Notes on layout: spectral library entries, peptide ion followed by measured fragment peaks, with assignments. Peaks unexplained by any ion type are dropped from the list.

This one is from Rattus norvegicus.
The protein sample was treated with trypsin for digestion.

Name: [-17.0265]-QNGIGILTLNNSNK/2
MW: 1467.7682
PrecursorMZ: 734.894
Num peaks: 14
129.10 52 y1-H2O
130.09 18 y1-NH3
147.11 25 y1
283.10 23 b3
348.19 25 y3
368.19 62 a4
396.19 91 b4
436.18 21 b5-NH3
453.21 100 b5
462.23 19 y4
576.27 39 y5
689.36 22 y6
790.41 39 y7
903.49 49 y8
Confidence in the match: 0.99